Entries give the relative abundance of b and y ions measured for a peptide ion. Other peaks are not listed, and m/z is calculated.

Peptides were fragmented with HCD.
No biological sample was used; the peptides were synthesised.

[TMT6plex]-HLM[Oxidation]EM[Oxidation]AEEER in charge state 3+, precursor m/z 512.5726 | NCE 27
(175.119 16%) (y1)
(240.660 12%) (b2++)
(304.162 38%) (y2)
(314.178 59%) (b3++)
(367.229 41%) (b1)
(378.699 81%) (b4++)
(390.663 12%) (y6++)
(433.204 22%) (y3)
(452.217 100%) (b5++)
(455.185 9%) (y7++)
(480.313 38%) (b2)
(487.735 34%) (b6++)
(528.702 16%) (y8++)
(552.257 19%) (b7++)
(562.247 44%) (y4)
(585.244 12%) (y9++)
(616.778 16%) (b8++)
(627.349 12%) (b3)
(633.284 84%) (y5)
(681.299 3%) (b9++)
(756.391 9%) (b4)
(780.319 19%) (y6)
(909.362 22%) (y7)

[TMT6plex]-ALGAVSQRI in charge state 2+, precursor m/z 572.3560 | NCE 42
(132.102 4%) (y1)
(288.203 6%) (y2)
(301.207 54%) (b1)
(414.291 21%) (b2)
(416.262 3%) (y3)
(471.313 32%) (b3)
(503.294 3%) (y4)
(506.809 15%) (b8++)
(542.350 100%) (b4)
(602.362 4%) (y5)
(641.418 46%) (b5)
(673.399 4%) (y6)
(728.450 19%) (b6)
(730.421 30%) (y7)
(843.505 13%) (y8)
(856.509 9%) (b7)

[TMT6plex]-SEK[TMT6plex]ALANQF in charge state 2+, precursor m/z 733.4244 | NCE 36
(166.086 4%) (y1)
(294.145 5%) (y2)
(317.202 7%) (b1)
(408.188 3%) (y3)
(437.774 38%) (b4++)
(446.245 11%) (b2)
(494.316 69%) (b5++)
(529.834 53%) (b6++)
(586.856 100%) (b7++)
(650.885 72%) (b8++)
(803.503 15%) (b3)
(874.540 23%) (b4)
(987.624 28%) (b5)
(1020.604 7%) (y7)
(1058.661 17%) (b6)
(1149.646 5%) (y8)
(1172.704 20%) (b7)

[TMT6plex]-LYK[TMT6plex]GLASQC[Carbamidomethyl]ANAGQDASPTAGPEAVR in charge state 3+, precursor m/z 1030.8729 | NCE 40
(175.119 37%) (y1)
(274.187 6%) (y2)
(343.254 31%) (b1)
(345.224 28%) (y3)
(432.291 10%) (b3++)
(449.243 2%) (y9++)
(460.802 17%) (b4++)
(474.267 2%) (y4)
(506.318 17%) (b2)
(517.344 36%) (b5++)
(552.863 35%) (b6++)
(571.320 17%) (y5)
(596.379 27%) (b7++)
(628.341 36%) (y6)
(660.408 41%) (b8++)
(699.378 25%) (y7)
(740.423 52%) (b9++)
(775.942 26%) (b10++)
(800.426 16%) (y8)
(832.963 53%) (b11++)
(863.576 16%) (b3)
(868.482 15%) (b12++)
(896.993 8%) (b13++)
(897.479 100%) (y9)
(920.597 19%) (b4)
(961.022 3%) (b14++)
(984.511 40%) (y10)
(1018.535 12%) (b15++)
(1033.681 21%) (b5)
(1054.054 2%) (b16++)
(1055.548 87%) (y11)
(1097.570 2%) (b17++)
(1104.718 21%) (b6)
(1170.575 32%) (y12)
(1191.750 13%) (b7)
(1298.634 10%) (y13)
(1319.809 11%) (b8)
(1355.655 35%) (y14)
(1426.692 16%) (y15)
(1458.750 1%) (b25++)
(1479.839 4%) (b9)
(1540.735 9%) (y16)
(1550.876 3%) (b10)
(1611.772 5%) (y17)
(1664.919 3%) (b11)
(1771.803 2%) (y18)

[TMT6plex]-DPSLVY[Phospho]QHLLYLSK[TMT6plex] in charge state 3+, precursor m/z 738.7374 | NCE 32
(345.197 31%) (b1)
(376.276 31%) (y1)
(463.308 38%) (y2)
(529.282 3%) (b3)
(551.845 8%) (y7++)
(576.392 38%) (y3)
(625.294 100%) (b8++)
(642.366 13%) (b4)
(681.836 79%) (b9++)
(737.389 4%) (y9++)
(741.434 21%) (b5)
(786.923 1%) (y10++)
(819.910 21%) (b11++)
(852.539 66%) (y5)
(876.452 6%) (b12++)
(919.968 1%) (b13++)
(935.508 13%) (y13++)
(965.623 22%) (y6)
(984.464 7%) (b6)
(1102.682 4%) (y7)
(1112.523 19%) (b7)
(1230.741 2%) (y8)
(1249.582 1%) (b8)

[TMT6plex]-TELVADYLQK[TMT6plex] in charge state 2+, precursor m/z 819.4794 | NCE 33
(331.218 37%) (b1)
(376.276 73%) (y1)
(460.260 86%) (b2)
(504.334 52%) (y2)
(573.345 77%) (b3)
(617.418 30%) (y3)
(672.413 70%) (b4)
(743.450 28%) (b5)
(780.482 91%) (y4)
(858.477 100%) (b6)
(895.509 30%) (y5)
(966.546 53%) (y6)
(1021.540 26%) (b7)
(1065.614 24%) (y7)
(1134.624 22%) (b8)
(1178.698 19%) (y8)
(1262.683 14%) (b9)
(1307.741 14%) (y9)

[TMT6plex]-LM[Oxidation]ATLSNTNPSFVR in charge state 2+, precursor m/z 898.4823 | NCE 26
(175.119 60%) (y1)
(343.254 100%) (b1)
(490.290 20%) (b2)
(605.341 40%) (y5)
(1021.506 40%) (y9)
(1134.590 20%) (y10)
(1191.624 40%) (b9)
(1235.638 20%) (y11)
(1306.675 20%) (y12)
(1453.710 20%) (y13)

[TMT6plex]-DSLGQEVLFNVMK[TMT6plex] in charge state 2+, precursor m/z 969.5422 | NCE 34
(345.197 59%) (b1)
(376.276 87%) (y1)
(432.229 48%) (b2)
(507.316 87%) (y2)
(545.313 50%) (b3)
(602.335 24%) (b4)
(606.385 30%) (y3)
(720.428 72%) (y4)
(730.393 52%) (b5)
(859.436 87%) (b6)
(867.496 77%) (y5)
(958.504 100%) (b7)
(980.580 62%) (y6)
(1071.588 57%) (b8)
(1079.648 31%) (y7)
(1208.691 22%) (y8)
(1218.657 36%) (b9)
(1332.700 27%) (b10)
(1393.771 30%) (y10)
(1431.768 21%) (b11)
(1562.809 20%) (b12)

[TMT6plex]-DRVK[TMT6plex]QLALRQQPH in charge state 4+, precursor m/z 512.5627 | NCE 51
(156.077 100%) (y1)
(251.153 9%) (b2++)
(253.130 21%) (y2)
(319.880 2%) (b4+++)
(345.197 21%) (b1)
(362.566 4%) (b5+++)
(400.261 5%) (b6+++)
(423.940 9%) (b7+++)
(461.634 7%) (b8+++)
(479.316 7%) (b4++)
(501.298 2%) (b2)
(513.668 8%) (b9+++)
(543.345 5%) (b5++)
(556.354 8%) (b10+++)
(599.887 8%) (b6++)
(635.406 8%) (b7++)
(691.948 8%) (b8++)

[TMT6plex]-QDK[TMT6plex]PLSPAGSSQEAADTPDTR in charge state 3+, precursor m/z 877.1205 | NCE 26
(276.167 100%) (y2)
(473.256 40%) (b2)
(564.345 40%) (b6++)
(589.294 60%) (y5)
(892.483 20%) (b13++)
(1021.034 100%) (b16++)
(1079.053 20%) (y19++)
(1177.597 80%) (b19++)

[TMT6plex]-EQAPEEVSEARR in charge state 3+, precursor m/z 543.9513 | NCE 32
(175.119 29%) (y1)
(201.632 29%) (y3++)
(359.213 57%) (b1)
(423.725 29%) (y7++)
(487.271 29%) (b2)
(536.773 29%) (y9++)
(558.308 100%) (b3)
(618.332 29%) (y5)
(728.367 43%) (b11++)
(784.404 43%) (b5)
(913.446 43%) (b6)

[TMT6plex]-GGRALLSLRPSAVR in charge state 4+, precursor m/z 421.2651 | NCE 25
(175.119 29%) (y1)
(250.661 43%) (b3++)
(265.158 29%) (y5++)
(385.250 100%) (b9+++)
(399.263 14%) (b6++)
(442.779 43%) (b7++)
(443.267 71%) (y8++)
(470.291 29%) (b12+++)
(499.321 14%) (b8++)
(499.809 71%) (y9++)
(500.314 29%) (b3)
(503.314 57%) (b13+++)
(529.309 86%) (y5)
(556.351 29%) (y10++)
(591.870 29%) (y11++)

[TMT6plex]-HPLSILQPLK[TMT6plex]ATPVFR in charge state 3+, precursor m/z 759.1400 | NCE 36
(175.119 44%) (y1)
(289.187 4%) (b3++)
(322.187 30%) (y2)
(332.703 12%) (b4++)
(367.229 100%) (b1)
(389.245 8%) (b5++)
(445.787 2%) (b6++)
(509.816 2%) (b7++)
(518.309 12%) (y4)
(577.366 6%) (b3)
(619.356 6%) (y5)
(629.398 28%) (y9++)
(664.398 12%) (b4)
(690.393 10%) (y6)
(693.427 10%) (y10++)
(749.969 6%) (y11++)
(777.482 10%) (b5)
(793.513 6%) (b10++)
(806.511 2%) (y12++)
(829.032 2%) (b11++)
(850.027 8%) (y13++)
(879.556 2%) (b12++)
(890.566 8%) (b6)
(906.569 4%) (y14++)
(955.095 58%) (y15++)
(1018.625 6%) (b7)
(1047.651 4%) (y7)
(1160.735 2%) (y8)
(1257.788 24%) (y9)
(1385.847 6%) (y10)
(1498.931 2%) (y11)

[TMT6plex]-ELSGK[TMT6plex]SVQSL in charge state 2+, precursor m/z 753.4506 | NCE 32
(132.102 2%) (y1)
(219.134 2%) (y2)
(347.193 4%) (y3)
(359.213 34%) (b1)
(472.297 18%) (b2)
(487.308 15%) (b5++)
(530.824 19%) (b6++)
(559.329 9%) (b3)
(574.348 2%) (y9++)
(580.358 49%) (b7++)
(616.350 2%) (b4)
(644.387 100%) (b8++)
(687.903 52%) (b9++)
(890.551 2%) (y6)
(947.572 7%) (y7)
(973.608 1%) (b5)
(1034.604 11%) (y8)
(1060.640 2%) (b6)
(1147.688 12%) (y9)
(1159.709 3%) (b7)